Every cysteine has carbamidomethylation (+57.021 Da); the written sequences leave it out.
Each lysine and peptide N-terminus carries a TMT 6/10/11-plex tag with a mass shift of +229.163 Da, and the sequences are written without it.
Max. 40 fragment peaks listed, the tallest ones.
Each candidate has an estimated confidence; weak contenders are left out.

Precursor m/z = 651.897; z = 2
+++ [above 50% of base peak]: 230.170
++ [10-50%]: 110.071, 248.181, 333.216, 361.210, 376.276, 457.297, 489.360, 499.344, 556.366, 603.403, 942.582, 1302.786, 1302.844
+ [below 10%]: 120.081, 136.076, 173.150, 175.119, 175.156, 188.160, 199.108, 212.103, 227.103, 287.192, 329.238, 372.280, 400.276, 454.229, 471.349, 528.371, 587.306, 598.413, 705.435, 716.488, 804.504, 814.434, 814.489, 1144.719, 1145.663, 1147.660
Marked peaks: 376.28 (y1 +K); 489.36 (y2 +I); 603.40 (y3 +N); 716.49 (y4 +I); 942.58 (y6 +PE); 361.21 (b1 +M); 587.31 (b3 +PE); 814.43 (b5 +IN); 471.35 (y2-H2O); 333.22 (a1); 1302.79 (parent); 454.23 (int. PEIN); 230.17 (cleaved tag)
Peptide: MPEINIK [99%]
Share of listed intensity explained: 57% | Bond coverage: 5 of 6 | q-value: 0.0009 | Protein: Neuroblast differentiation-associated protein AHNAK (AHNAK, Q09666) | Observed mass: 1301.779 Da | Residues the ladder does not order: P2-E3

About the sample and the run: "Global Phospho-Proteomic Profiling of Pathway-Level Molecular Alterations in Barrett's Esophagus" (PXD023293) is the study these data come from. The biological material was derived from Homo sapiens. Experimental condition: material: esophageal biopsy; multiplexed: Barrett's esophagus, paired adjacent normal and non-Barrett's control biopsies. Digestion protease: trypsin. Note that the instrument was Q Exactive HF-X. Processing: isotope clusters collapsed and converted to charge 1; other peaks left as measured.